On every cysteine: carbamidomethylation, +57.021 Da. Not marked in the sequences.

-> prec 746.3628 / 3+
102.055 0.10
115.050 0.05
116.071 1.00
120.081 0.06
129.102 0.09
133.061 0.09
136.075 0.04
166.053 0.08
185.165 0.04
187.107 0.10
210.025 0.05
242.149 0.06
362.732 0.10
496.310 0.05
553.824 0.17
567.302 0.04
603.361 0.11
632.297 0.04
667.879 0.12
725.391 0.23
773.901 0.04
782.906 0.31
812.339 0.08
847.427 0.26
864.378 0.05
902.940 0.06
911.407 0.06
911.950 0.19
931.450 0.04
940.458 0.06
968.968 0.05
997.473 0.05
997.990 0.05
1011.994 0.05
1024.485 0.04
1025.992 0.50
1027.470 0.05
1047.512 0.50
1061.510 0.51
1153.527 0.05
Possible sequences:
1. RQIRGIPGLDVEDDEEGGGGAP, firm, 99%
PTMs: none; Chemical formula: C92H149N29O36; Bond coverage: 14 of 21; Protein: A-kinase anchor protein 8-like (AKAP8L, Q9ULX6); Residues: 625-646; Neutral mass: 2236.067 Da; Order not fixed by the main ion series: R1-I6, P7-L9
Explained peaks:
116.071,y_1
1061.510,b_21++
1025.992,b_20++
782.906,b_14++
847.427,b_15++
725.391,b_13++
911.950,b_16++
553.824,b_10++
667.879,b_12++
603.361,b_11++
102.055,imm E
362.732,b_6++
187.107,y_2
242.149,internal QI
940.458,b_17++
902.940,b_16-H2O++
911.407,y_19-H2O++
968.968,b_18++
997.473,b_19++
496.310,b_9++
115.050,internal GG
931.450,b_17-H2O++
773.901,b_14-H2O++

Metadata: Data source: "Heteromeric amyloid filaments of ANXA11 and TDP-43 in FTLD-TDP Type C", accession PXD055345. Source species: Homo sapiens. Proteolysis: chymotrypsin. MS2 spectra: HCD, acquired on Q Exactive Plus.